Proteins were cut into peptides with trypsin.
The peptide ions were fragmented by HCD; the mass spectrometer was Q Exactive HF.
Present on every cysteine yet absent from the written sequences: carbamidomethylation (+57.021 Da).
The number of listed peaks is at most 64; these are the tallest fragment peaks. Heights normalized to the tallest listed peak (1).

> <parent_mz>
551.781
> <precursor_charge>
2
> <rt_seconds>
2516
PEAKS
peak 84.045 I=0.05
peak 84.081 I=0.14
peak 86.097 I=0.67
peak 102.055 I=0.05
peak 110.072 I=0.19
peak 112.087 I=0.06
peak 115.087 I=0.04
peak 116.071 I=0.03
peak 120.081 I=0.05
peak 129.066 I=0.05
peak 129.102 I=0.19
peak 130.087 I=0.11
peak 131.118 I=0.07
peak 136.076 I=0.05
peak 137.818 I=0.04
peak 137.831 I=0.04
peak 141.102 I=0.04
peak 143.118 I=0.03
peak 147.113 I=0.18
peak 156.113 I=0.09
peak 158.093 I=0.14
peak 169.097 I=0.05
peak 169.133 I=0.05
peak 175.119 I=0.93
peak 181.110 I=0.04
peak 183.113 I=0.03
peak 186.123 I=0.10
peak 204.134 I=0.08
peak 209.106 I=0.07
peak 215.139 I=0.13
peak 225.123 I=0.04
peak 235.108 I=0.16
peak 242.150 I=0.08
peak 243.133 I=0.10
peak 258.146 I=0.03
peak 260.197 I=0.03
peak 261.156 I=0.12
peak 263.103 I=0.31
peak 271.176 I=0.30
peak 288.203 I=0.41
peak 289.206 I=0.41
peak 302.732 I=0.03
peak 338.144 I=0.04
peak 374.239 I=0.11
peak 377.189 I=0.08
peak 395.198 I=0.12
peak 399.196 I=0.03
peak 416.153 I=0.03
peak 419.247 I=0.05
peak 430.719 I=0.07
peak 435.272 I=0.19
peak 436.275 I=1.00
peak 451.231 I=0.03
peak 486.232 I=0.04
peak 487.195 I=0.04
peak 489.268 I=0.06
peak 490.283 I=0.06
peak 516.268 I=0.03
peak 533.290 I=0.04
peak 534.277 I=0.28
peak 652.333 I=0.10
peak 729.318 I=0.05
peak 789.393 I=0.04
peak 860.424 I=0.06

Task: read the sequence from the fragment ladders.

The neutral mass of the precursor (m/z 551.781, 2+) is 1101.547 Da.

y series from the C-terminal end, starting value H2O + H+ (19.018):
y1 147.113: +128.095 = K
y2 204.134: +57.021 = G
y3 261.156: +57.022 = G
y4 374.239: +113.083 = L/I
y5 489.268: +115.029 = D
y6 652.333: +163.065 = Y
y7 789.393: +137.060 = H
y8 860.424: +71.031 = A
Final y -> MH+: 242.13 = possibly E + L/I, or K + N (order not shown)

With a proton (1.007) as the starting point, the b ladder from the N-terminus reads:
b2 243.133: +242.126 = possibly E + L/I, or K + N (order not shown)
b4 451.231: +208.098 = possibly A + H (order not shown)
b6 729.318: +278.087 = possibly D + Y, or M + M(+15.99) (order not shown)

From these steps alone: {242.126}AHYDLGGK. Any L could be I.

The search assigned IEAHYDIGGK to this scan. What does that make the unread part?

IE weighs 242.127, for the gap of 242.126.
Total: 1101.545 Da calculated, 1101.547 Da from the precursor.

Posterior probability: 99%
Peak labels: 147.113 (y1), 204.134 (y2), 261.156 (y3), 374.239 (y4), 489.268 (y5), 652.333 (y6), 789.393 (y7), 395.198 (y7^2), 860.424 (y8), 430.719 (y8^2), 243.133 (b2), 451.231 (b4), 729.318 (b6), 129.102 (y1-H2O), 130.087 (y1-NH3), 186.123 (y2-H2O), 486.232 (y9-H2O^2), 225.123 (b2-H2O), 215.139 (a2), 338.144 (internal-EAH), 487.195 (internal-AHYD), 84.045 (Imm-E-H2O), 84.081 (Imm-K-NH3), 86.097 (Imm-L/I), 102.055 (Imm-E), 110.072 (Imm-H), 136.076 (Imm-Y)